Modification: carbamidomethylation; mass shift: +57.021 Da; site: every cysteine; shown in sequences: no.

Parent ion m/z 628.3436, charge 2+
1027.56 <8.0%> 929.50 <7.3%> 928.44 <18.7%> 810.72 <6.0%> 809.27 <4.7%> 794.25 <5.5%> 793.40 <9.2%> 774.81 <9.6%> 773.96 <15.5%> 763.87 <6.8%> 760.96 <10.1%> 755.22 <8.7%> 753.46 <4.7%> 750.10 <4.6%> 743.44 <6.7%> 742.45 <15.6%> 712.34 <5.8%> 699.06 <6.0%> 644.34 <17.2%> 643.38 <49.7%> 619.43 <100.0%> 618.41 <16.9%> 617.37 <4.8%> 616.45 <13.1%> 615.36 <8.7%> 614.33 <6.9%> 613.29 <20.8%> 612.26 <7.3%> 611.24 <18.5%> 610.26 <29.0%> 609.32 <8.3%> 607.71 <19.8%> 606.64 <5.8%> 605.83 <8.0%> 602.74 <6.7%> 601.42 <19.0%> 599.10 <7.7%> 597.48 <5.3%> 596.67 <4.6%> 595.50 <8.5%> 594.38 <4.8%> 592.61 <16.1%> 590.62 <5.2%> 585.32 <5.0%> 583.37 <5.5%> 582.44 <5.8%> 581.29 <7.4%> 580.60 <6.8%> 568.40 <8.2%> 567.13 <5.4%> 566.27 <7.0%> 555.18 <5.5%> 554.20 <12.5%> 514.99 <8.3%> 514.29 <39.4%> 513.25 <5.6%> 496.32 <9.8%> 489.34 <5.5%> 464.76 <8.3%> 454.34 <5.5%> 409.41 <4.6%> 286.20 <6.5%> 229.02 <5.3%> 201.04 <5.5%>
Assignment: EVVGEVPGKWR
Conf.: secure
Other contenders: nothing close
PTMs: none
Formula: C57H90N16O16
Precursor error: +0.5 ppm
Share of listed intensity explained: 45%
Protein: Myomesin-1 (Myom1, Q62234)
Position in protein: 956-966
Taxon: Mus musculus
Order not shown by the fragments: E1-V2, G4-E5, P7-G8, K9-R11
Ions assigned: 489.34 (y3 +KWR) | 643.38 (y5 +PG) | 742.45 (y6 +V) | 928.44 (y8 +GE) | 464.76 (y8²⁺) | 1027.56 (y9 +V) | 229.02 (b2 +EV) | 514.29 (b5 +VGE) | 613.29 (b6 +V) | 496.32 (b5-H2O) | 201.04 (a2) | 585.32 (a6) | 619.43 (precursor-H2O²⁺) | 614.33 (b6+i) | 644.34 (y5+i) | 743.44 (y6+i) | 929.50 (y8+i)

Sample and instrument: Sample species: Mus musculus. Recorded for this sample: strain: C57BL/6J; material: soleus muscle; treatment: hypergravity. Enzyme used for proteolysis: trypsin. Spectrometer: LTQ Orbitrap Elite. Fragment masses are of low resolution, good to about 0.5 m/z.